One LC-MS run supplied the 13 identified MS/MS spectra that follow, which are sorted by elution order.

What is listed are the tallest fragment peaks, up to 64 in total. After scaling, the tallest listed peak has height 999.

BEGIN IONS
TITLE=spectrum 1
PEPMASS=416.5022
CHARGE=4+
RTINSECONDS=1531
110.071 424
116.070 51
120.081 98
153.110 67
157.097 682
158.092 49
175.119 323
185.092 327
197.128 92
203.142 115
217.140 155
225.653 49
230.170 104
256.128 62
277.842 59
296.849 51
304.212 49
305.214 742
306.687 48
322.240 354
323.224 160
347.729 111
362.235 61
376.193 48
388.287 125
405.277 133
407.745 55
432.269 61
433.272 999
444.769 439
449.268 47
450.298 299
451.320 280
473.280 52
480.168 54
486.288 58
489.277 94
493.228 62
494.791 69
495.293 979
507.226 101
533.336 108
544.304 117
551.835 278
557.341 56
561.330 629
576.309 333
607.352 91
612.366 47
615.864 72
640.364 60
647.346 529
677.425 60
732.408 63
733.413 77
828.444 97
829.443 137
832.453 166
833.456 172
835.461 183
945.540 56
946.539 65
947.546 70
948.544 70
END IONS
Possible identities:
1) (+304.21)-QQLTGHSK(+304.21)R 99%
Residues whose order the peaks leave open: none
Peak labels: 110.071 is immonium H; 158.092 is y1-NH3; 175.119 is y1; 203.142 is y2+++; 277.842 is y4+++; 296.849 is y5+++; 304.212 is y2++; 305.214 is intact tag; 347.729 is y3++; 405.277 is a1; 407.745 is y4-NH3++; 433.272 is b1; 444.769 is y5++; 486.288 is y6-H2O++; 495.293 is y6++; 533.336 is a2; 544.304 is b2-NH3; 551.835 is y7++; 561.330 is b2; 607.352 is y8-NH3++; 615.864 is y8++; 677.425 is y3-NH3

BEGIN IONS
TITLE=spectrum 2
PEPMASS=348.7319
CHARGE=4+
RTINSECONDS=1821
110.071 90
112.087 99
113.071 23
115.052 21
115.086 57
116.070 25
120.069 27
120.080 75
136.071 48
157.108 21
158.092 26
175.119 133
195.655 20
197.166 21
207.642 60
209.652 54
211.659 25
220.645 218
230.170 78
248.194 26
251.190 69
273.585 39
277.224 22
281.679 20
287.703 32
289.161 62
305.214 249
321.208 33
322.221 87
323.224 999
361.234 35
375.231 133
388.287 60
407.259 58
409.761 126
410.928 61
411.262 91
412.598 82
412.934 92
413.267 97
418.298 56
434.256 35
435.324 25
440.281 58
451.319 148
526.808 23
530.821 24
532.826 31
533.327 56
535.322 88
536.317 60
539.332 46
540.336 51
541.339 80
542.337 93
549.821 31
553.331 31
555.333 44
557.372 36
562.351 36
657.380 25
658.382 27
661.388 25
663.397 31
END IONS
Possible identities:
1) (+304.21)-LRPK(+304.21)GGR 90%
Residues whose order the peaks leave open: none
Peak labels: 112.087 is immonium R-NH3; 157.108 is y1-H2O; 158.092 is y1-NH3; 175.119 is y1; 287.703 is b2++; 289.161 is y3; 305.214 is intact tag; 361.234 is y4++; 409.761 is y5++; 418.298 is b1; 557.372 is b2-NH3

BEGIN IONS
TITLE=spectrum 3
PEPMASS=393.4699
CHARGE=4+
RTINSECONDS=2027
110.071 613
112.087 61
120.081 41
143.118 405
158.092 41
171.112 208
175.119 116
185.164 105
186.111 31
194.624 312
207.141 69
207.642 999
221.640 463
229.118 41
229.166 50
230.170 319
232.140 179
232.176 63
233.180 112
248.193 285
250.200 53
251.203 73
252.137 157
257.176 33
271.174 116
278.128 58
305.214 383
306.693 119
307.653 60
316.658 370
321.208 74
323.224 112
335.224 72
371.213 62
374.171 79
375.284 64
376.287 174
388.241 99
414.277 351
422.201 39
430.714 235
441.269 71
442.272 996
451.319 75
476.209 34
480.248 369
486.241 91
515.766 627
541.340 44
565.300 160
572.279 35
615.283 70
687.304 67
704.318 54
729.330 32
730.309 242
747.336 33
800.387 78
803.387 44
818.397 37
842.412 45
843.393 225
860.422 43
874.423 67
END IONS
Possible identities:
1) (+304.21)-HVAVLDEDRGR 99%
Residues whose order the peaks leave open: none
Peak labels: 110.071 is immonium H; 112.087 is immonium R-NH3; 143.118 is VA-CO internal; 158.092 is y1-NH3; 171.112 is VA internal; 175.119 is y1; 186.111 is y3-NH3++; 194.624 is y3++; 221.640 is b1++; 229.118 is LD internal; 232.140 is y2; 252.137 is y4++; 271.174 is b2++; 305.214 is intact tag; 306.693 is b3++; 307.653 is y5-H2O++; 316.658 is y5++; 371.213 is y3-NH3; 374.171 is y6++; 388.241 is y3; 414.277 is a1; 422.201 is y7-NH3++; 430.714 is y7++; 442.272 is b1; 480.248 is y8++; 486.241 is y4-NH3; 515.766 is y9++; 541.340 is b2; 565.300 is y10++; 615.283 is y5-NH3; 729.330 is y6-H2O; 730.309 is y6-NH3; 747.336 is y6; 842.412 is y7-H2O; 843.393 is y7-NH3; 860.422 is y7

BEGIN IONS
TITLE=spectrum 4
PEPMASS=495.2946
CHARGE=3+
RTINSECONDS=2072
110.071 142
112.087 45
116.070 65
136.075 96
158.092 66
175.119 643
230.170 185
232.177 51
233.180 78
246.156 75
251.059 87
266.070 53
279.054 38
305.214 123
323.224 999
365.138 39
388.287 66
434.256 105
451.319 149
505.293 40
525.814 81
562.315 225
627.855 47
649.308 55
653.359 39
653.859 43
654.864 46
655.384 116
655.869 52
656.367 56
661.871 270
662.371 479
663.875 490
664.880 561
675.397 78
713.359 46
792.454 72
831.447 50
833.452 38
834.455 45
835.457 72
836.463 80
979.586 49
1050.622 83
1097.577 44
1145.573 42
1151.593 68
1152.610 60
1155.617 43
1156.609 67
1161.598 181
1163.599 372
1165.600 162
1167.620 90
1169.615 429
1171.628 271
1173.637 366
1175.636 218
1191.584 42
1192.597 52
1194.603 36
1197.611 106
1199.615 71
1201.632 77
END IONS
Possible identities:
1) (+304.21)-EAGISK(+304.21)DR 98%
Residues whose order the peaks leave open: S5-D7
Peak labels: 112.087 is immonium R-NH3; 158.092 is y1-NH3; 175.119 is y1; 305.214 is intact tag; 434.256 is b1; 505.293 is b2; 525.814 is y7++; 562.315 is b3; 655.384 is b7++; 675.397 is b4; 792.454 is y4-NH3; 979.586 is y6; 1050.622 is y7

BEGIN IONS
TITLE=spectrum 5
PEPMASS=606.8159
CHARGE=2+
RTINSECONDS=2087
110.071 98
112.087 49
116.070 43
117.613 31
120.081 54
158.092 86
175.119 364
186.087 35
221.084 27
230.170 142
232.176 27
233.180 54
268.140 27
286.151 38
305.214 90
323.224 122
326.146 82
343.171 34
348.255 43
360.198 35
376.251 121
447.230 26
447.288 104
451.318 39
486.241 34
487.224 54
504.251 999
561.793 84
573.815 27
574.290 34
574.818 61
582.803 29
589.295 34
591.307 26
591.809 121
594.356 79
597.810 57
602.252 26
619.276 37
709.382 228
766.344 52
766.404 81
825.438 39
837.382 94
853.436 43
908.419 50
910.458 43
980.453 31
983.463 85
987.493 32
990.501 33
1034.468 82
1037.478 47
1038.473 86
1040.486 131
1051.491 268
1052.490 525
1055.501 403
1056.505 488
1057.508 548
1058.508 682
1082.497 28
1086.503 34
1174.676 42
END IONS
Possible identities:
1) (+304.21)-AAFDGSGQR 99%
Residues whose order the peaks leave open: none
Peak labels: 112.087 is immonium R-NH3; 120.081 is immonium F; 158.092 is y1-NH3; 175.119 is y1; 286.151 is y2-NH3; 305.214 is intact tag; 343.171 is y3-NH3; 348.255 is a1; 360.198 is y3; 376.251 is b1; 447.230 is y4; 447.288 is b2; 486.241 is y5-H2O; 487.224 is y5-NH3; 504.251 is y5; 594.356 is b3; 597.810 is precursor-H2O++; 602.252 is y6-NH3; 619.276 is y6; 709.382 is b4; 766.344 is y7; 766.404 is b5; 825.438 is a6; 837.382 is y8; 853.436 is b6; 910.458 is b7

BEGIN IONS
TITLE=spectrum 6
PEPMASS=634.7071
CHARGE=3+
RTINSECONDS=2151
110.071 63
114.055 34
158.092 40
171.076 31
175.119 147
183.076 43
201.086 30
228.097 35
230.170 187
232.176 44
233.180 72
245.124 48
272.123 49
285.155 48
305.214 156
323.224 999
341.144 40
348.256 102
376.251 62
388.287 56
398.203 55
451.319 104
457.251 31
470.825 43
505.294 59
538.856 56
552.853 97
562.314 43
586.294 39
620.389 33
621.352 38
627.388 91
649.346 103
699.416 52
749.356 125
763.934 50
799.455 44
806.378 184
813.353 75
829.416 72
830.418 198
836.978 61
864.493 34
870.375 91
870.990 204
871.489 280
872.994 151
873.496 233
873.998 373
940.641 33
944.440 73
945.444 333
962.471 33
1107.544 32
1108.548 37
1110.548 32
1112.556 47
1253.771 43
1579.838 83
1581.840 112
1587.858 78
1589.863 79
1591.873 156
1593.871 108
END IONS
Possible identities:
1) (+304.21)-AEGSPSEGK(+304.21)K(+304.21) 90%
Residues whose order the peaks leave open: P5-E7, G8-K9
Peak labels: 305.214 is intact tag; 348.256 is a1; 376.251 is b1; 451.319 is y1; 470.825 is y3++; 505.294 is b2; 562.314 is b3; 621.352 is a4; 627.388 is y6++; 649.346 is b4; 699.416 is y8++; 763.934 is y9++; 940.641 is y3; 962.471 is b7; 1253.771 is y6

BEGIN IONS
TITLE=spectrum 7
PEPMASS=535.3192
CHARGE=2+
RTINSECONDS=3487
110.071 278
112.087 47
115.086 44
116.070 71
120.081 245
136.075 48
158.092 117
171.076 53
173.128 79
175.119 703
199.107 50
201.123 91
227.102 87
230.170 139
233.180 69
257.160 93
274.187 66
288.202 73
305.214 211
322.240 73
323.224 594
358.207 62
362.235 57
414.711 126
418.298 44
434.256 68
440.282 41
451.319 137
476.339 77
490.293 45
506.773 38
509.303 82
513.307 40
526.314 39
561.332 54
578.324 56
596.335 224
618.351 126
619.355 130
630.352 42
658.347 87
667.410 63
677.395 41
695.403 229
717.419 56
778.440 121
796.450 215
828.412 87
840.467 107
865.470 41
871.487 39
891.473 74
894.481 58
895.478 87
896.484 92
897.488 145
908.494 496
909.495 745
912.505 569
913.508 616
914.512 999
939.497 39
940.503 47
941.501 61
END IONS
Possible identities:
1) (+304.21)-GFSVTVR 99%
Residues whose order the peaks leave open: none
Peak labels: 112.087 is immonium R-NH3; 120.081 is immonium F; 158.092 is y1-NH3; 175.119 is y1; 257.160 is y2-NH3; 274.187 is y2; 305.214 is intact tag; 358.207 is y3-NH3; 362.235 is b1; 509.303 is b2; 526.314 is precursor-H2O++; 561.332 is y5; 578.324 is b3-H2O; 596.335 is b3; 667.410 is a4; 677.395 is b4-H2O; 695.403 is b4; 778.440 is b5-H2O; 796.450 is b5

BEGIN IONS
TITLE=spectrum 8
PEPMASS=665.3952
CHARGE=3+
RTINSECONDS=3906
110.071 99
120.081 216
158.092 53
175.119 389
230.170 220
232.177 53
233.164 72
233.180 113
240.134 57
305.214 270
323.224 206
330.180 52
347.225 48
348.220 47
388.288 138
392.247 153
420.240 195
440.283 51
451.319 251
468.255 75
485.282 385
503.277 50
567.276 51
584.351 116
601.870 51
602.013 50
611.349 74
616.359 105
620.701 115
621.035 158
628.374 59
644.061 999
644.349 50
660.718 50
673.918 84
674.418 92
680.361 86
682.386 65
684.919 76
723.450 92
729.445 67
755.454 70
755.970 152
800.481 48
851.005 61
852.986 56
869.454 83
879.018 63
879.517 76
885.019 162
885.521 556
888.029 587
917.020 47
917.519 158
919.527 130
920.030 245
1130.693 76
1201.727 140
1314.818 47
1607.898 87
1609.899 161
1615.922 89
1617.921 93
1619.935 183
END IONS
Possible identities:
1) (+304.21)-DM(+15.99)LLANK(+304.21)VPAAAR 99%
Residues whose order the peaks leave open: N6-K7, P9-A12
Peak labels: 158.092 is y1-NH3; 175.119 is y1; 240.134 is PAA internal; 305.214 is intact tag; 392.247 is a1; 420.240 is b1; 468.255 is y5-NH3; 485.282 is y5; 503.277 is b2-CH4SO; 567.276 is b2; 584.351 is y6; 616.359 is b3-CH4SO; 644.061 is precursor-CH4SO+++; 680.361 is b3; 729.445 is b4-CH4SO; 755.454 is b8++; 800.481 is b5-CH4SO; 1130.693 is y8; 1201.727 is y9; 1314.818 is y10

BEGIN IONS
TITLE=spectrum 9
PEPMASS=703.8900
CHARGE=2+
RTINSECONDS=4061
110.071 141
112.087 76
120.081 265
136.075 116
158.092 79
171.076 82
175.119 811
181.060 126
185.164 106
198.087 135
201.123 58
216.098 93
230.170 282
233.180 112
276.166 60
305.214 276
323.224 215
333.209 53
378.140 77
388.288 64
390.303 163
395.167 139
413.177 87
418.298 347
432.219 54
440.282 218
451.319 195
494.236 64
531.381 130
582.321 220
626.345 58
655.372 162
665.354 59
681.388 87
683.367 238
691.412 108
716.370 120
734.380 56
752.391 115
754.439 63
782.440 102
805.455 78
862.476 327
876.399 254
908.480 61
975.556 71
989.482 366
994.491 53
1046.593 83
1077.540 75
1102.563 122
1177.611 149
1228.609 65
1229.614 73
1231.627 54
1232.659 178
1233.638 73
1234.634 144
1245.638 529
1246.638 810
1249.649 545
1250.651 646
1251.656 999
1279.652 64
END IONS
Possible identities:
1) (+304.21)-LLC(+57.02)GGGIAADR 99%
Residues whose order the peaks leave open: A9-D10
Peak labels: 112.087 is immonium R-NH3; 158.092 is y1-NH3; 175.119 is y1; 305.214 is intact tag; 390.303 is a1; 418.298 is b1; 432.219 is y4; 531.381 is b2; 691.412 is b3; 716.370 is y8; 805.455 is b5; 862.476 is b6; 876.399 is y9; 975.556 is b7; 989.482 is y10; 1046.593 is b8; 1232.659 is b10

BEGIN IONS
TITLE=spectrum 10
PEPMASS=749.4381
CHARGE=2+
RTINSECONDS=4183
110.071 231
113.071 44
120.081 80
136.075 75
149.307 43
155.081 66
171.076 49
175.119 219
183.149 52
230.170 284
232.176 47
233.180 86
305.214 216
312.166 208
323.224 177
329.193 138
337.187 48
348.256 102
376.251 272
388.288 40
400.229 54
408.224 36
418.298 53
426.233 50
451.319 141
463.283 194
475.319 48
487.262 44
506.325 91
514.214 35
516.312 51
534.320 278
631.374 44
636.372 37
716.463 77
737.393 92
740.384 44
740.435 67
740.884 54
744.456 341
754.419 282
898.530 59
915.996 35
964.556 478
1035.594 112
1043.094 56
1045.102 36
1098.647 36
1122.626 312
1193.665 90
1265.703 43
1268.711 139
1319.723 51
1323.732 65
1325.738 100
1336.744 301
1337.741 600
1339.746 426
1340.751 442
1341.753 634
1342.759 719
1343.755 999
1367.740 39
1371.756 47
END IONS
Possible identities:
1) (+304.21)-ASAPLPGLSAPGR 99%
Residues whose order the peaks leave open: P6-G7, P11-G12
Peak labels: 175.119 is y1; 305.214 is intact tag; 312.166 is y3-NH3; 329.193 is y3; 348.256 is a1; 376.251 is b1; 400.229 is y4; 426.233 is PGLSA internal; 463.283 is b2; 487.262 is y5; 506.325 is a3; 516.312 is b3-H2O; 534.320 is b3; 631.374 is b4; 716.463 is a5; 737.393 is y8-NH3; 740.435 is precursor-H2O++; 744.456 is b5; 754.419 is y8; 898.530 is b7; 964.556 is y10; 1035.594 is y11; 1098.647 is b9; 1122.626 is y12

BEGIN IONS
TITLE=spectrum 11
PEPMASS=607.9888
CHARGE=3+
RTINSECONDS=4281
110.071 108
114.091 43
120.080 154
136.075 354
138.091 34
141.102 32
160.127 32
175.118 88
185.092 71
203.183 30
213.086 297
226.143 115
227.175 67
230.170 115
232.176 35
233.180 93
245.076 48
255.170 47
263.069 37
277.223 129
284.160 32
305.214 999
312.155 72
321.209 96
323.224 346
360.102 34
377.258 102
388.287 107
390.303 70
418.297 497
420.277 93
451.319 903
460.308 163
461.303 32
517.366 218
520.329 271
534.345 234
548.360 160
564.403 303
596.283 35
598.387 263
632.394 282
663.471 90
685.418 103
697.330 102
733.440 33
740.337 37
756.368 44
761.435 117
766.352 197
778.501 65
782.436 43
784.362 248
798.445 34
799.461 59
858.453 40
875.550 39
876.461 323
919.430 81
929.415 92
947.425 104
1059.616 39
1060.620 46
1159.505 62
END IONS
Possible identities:
1) (+304.21)-LVDEDM(+15.99)NSFK(+304.21) 99%
Residues whose order the peaks leave open: none
Peak labels: 120.080 is immonium F; 305.214 is intact tag; 360.102 is DED internal; 390.303 is a1; 418.297 is b1; 451.319 is y1; 517.366 is b2; 598.387 is y2; 632.394 is b3; 685.418 is y3; 733.440 is a4; 761.435 is b4; 782.436 is y4-NH3; 799.461 is y4; 858.453 is b5-H2O; 876.461 is b5

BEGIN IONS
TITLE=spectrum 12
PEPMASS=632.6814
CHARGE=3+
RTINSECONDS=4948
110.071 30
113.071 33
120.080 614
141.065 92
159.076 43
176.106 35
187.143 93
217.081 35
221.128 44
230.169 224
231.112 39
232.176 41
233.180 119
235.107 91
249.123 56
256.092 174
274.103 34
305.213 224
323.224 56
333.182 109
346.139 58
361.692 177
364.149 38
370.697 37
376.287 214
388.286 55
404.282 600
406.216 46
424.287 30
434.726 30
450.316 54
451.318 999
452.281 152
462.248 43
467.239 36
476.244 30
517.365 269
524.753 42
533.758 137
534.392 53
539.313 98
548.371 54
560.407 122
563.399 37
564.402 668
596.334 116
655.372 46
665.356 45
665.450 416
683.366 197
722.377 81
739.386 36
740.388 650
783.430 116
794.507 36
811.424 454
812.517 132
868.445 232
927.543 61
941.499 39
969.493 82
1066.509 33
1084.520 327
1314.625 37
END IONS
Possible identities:
1) (+304.21)-FSGSGAGTDFTLK(+304.21) 99%
Residues whose order the peaks leave open: none
Peak labels: 120.080 is immonium F; 141.065 is GT-H2O internal; 159.076 is GT internal; 217.081 is TD internal; 221.128 is FT-CO internal; 231.112 is FT-H2O internal; 249.123 is FT internal; 256.092 is GTD-H2O internal; 274.103 is GTD internal; 305.213 is intact tag; 346.139 is TDF-H2O internal; 364.149 is TDF internal; 424.287 is a1; 451.318 is y1; 452.281 is b1; 539.313 is b2; 564.402 is y2; 596.334 is b3; 655.372 is a4; 665.356 is b4-H2O; 665.450 is y3; 683.366 is b4; 722.377 is b5-H2O; 740.388 is b5; 783.430 is a6; 794.507 is y4-H2O; 811.424 is b6; 812.517 is y4; 868.445 is b7; 927.543 is y5; 941.499 is a8; 969.493 is b8; 1066.509 is b9-H2O; 1084.520 is b9; 1314.625 is b11-H2O

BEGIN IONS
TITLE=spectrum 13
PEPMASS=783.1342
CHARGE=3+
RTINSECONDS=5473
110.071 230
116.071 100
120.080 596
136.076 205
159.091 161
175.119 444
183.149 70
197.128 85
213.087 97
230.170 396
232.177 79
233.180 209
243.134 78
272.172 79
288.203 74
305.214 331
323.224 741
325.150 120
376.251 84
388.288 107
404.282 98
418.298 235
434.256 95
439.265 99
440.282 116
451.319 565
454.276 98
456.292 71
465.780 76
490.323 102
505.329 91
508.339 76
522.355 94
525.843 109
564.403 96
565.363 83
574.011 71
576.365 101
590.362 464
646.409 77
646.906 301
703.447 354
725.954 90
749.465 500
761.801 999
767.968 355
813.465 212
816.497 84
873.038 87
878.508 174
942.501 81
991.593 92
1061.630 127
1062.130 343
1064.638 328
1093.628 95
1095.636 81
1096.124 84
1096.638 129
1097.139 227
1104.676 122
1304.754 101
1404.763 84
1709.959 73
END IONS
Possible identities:
1) (+304.21)-LK(+304.21)EAELLEPLM(+15.99)PAIR 99%
Residues whose order the peaks leave open: K2-E3, P12-A13
Peak labels: 175.119 is y1; 288.203 is y2; 305.214 is intact tag; 418.298 is b1; 439.265 is y4-NH3; 456.292 is y4; 490.323 is b3++; 525.843 is b4++; 590.362 is b5++; 646.906 is b6++; 703.447 is b7++; 749.465 is y7-CH4SO; 761.801 is precursor-CH4SO+++; 767.968 is b8++; 813.465 is y7; 816.497 is b9++; 873.038 is b10++; 878.508 is y8-CH4SO; 942.501 is y8; 991.593 is y9-CH4SO; 1104.676 is y10-CH4SO; 1304.754 is y12-CH4SO

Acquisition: Taxonomy: Homo sapiens. Digested with trypsin. The spectra come from Orbitrap Exploris 480, and fragmentation was by HCD.